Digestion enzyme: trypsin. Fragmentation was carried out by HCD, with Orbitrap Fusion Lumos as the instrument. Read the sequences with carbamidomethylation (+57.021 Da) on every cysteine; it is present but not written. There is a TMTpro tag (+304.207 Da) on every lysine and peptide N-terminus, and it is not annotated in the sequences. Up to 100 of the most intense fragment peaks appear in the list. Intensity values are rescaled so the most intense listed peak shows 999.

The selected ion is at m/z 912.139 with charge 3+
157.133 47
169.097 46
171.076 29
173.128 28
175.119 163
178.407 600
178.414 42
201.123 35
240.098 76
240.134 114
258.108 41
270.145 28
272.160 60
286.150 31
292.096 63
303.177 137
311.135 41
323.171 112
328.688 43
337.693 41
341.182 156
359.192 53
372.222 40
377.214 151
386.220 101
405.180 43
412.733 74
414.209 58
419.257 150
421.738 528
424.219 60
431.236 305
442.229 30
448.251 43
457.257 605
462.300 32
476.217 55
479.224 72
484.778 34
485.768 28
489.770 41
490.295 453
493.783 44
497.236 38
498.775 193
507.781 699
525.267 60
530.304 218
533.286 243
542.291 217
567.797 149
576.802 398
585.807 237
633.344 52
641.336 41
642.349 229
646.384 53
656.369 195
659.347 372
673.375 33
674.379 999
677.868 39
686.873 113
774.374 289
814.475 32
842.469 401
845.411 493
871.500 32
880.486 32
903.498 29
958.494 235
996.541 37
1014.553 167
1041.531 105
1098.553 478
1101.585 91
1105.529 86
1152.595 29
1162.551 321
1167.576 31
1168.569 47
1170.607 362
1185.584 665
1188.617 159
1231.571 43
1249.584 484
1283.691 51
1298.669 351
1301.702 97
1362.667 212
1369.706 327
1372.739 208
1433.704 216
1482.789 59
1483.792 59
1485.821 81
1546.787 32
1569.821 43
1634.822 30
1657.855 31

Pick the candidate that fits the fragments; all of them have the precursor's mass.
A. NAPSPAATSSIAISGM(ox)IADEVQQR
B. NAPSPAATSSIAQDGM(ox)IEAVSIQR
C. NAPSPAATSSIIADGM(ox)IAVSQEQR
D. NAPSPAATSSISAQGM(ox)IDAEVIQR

The answer is A, NAPSPAATSSIAISGM(ox)IADEVQQR. In terms of matched b and y ions, the counts are 24 for A, 14 for B, 15 for C and 12 for D.

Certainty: very strong
Interpreted peaks: 674.38 -> b4 | 1185.58 -> y11-CH4SO | 845.41 -> y7 | 1249.58 -> y11 | 1098.55 -> y10-CH4SO | 490.30 -> b2 | 842.47 -> b6 | 659.35 -> y5 | 1170.61 -> b10-H2O | 1298.67 -> y12-CH4SO | 1369.71 -> y13-CH4SO | 1162.55 -> y10 | 431.24 -> y3 | 774.37 -> y6 | 958.49 -> y8 | 530.30 -> y4 | 1433.70 -> y13 | 1362.67 -> y12 | 1372.74 -> b12 | 656.37 -> b4-H2O | 1014.55 -> b8 | 175.12 -> y1 | 1188.62 -> b10 | 341.18 -> int PAAT | 419.26 -> b1 | 303.18 -> y2 | 240.13 -> int PAA | 1041.53 -> y9-CH4SO | 1301.70 -> b11 | 1101.59 -> b9 | 1105.53 -> y9 | 1485.82 -> b13 | 292.10 -> int SGM(ox) | 424.22 -> int PSPAA | 525.27 -> int PSPAAT | 272.16 -> int SIA | 1483.79 -> y14-CH4SO 13C | 1482.79 -> y14-CH4SO | 414.21 -> y3-NH3 | 359.19 -> int SSIA | 646.38 -> a4 | 1283.69 -> b11-H2O | 169.10 -> int AP | 1231.57 -> y11-H2O | 1569.82 -> y15-CH4SO | 405.18 -> int ISGM(ox) | 641.34 -> y5-H2O | 996.54 -> b8-H2O | 201.12 -> int SI | 1546.79 -> y14 | 462.30 -> a2 | 814.48 -> a6 | 286.15 -> y2-NH3 | 173.13 -> int SI-CO